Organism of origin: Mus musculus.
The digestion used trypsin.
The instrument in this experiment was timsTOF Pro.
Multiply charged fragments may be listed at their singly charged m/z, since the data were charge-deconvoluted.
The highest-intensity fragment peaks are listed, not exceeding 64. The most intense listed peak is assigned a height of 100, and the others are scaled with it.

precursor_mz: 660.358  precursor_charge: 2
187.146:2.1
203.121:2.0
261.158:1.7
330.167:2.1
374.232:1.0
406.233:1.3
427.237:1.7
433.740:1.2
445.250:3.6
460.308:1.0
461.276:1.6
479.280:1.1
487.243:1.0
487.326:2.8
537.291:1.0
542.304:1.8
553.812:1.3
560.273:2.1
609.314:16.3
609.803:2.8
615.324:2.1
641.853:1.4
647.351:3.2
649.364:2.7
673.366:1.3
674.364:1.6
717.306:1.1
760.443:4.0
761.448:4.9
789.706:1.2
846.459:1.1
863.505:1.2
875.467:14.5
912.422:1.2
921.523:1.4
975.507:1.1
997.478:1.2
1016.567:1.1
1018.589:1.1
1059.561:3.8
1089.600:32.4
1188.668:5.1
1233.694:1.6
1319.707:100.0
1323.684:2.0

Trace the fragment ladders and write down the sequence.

Precursor neutral mass is 1318.701 Da (m/z 660.358, charge state 2+).

y-ion ladder, read starting at the C-terminus, from H2O plus a proton (19.018):
y 261.158: +242.140 = possibly E + L/I, or K + N
y 487.326: +226.168 = possibly L/I + L/I
y 647.351: +160.025 = C(+57.02)
y 760.443: +113.092 = L/I
y 875.467: +115.024 = D
y 1089.600: +214.133 = possibly L/I + T
y 1188.668: +99.068 = V
What remains between the final y ion and the whole peptide (MH+)? 131.04 = M

b ladder, read from the N-terminal end, beginning with a proton (1.007):
b 445.250: +444.243 = a gap (residues unknown)
b 560.273: +115.023 = D
b 673.366: +113.093 = L/I
b 1059.561: +386.195 = a gap (residues unknown)
Delta mass, final b ion to full peptide (MH+ minus water): 242.14 = possibly E + L/I, or K + N

Reading, N- to C-terminus: MV{214.133}DLC(cam){226.168}{242.140} (unresolved stretches are given as masses). Any L could be I.

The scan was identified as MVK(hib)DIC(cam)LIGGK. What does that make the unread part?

K(hib) accounts for the 214.133 gap (calc. 214.132).
LI accounts for the 226.168 gap (calc. 226.168).
GGK accounts for the 242.140 gap (calc. 242.138).
Total: 1318.699 Da calculated, 1318.701 Da from the precursor.

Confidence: 0.90
Ions assigned: y3+ (261.16), y5+ (487.33), y6+ (647.35), y7+ (760.44), y8+ (875.47), y9+ (1089.60), y10+ (1188.67), b3+ (445.25), b4+ (560.27), b5+ (673.37), b8+ (1059.56), b3-H2O+ (427.24), a2+ (203.12), prec+ (1319.71)